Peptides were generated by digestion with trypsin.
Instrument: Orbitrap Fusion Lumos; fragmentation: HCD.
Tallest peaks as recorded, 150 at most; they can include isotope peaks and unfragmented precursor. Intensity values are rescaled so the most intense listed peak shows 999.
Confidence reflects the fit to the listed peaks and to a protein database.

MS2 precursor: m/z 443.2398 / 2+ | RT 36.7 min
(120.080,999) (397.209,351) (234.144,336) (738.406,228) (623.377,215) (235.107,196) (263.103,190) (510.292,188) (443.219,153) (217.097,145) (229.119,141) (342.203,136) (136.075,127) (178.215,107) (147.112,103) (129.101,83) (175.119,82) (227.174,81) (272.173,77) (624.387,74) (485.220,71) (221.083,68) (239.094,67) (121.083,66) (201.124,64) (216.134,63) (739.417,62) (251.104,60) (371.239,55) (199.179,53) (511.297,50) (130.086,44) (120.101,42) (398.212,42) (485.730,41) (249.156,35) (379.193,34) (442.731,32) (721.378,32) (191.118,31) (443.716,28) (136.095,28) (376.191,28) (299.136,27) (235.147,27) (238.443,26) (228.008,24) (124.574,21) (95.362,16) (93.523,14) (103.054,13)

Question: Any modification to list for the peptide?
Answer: The answer is no.

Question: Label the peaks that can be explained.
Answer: 147.11: y1 +K | 234.14: y2 +S | 397.21: y3 +Y | 510.29: y4 +L | 623.38: y5 +L | 738.41: y6 +D | 263.10: b2 +FD | 376.19: b3 +L | 129.10: y1-H2O | 130.09: y1-NH3 | 216.13: y2-H2O | 379.19: y3-H2O | 721.38: y6-NH3 | 235.11: a2 | 199.18: internal LL-CO | 201.12: internal DL-CO | 227.17: internal LL | 229.12: internal DL | 251.10: internal YS | 342.20: internal DLL | 120.08: immonium F | 136.08: immonium Y | 121.08: immonium F+i | 235.15: y2+i | 398.21: y3+i | 511.30: y4+i

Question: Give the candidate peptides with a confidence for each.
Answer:
  FDLLYSK - firm, 99%

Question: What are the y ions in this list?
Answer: y1, y2, y3, y4, y5 and y6.

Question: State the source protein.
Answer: Uncharacterized protein (I4F81_006455, A0ACC3C158, Pyropia yezoensis), residues 401 to 407; it is shared, with other genes numbering 1.

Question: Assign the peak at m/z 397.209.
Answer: That peak, m/z 397.209, is y3: the last 3 residues (YSK), charge 1+.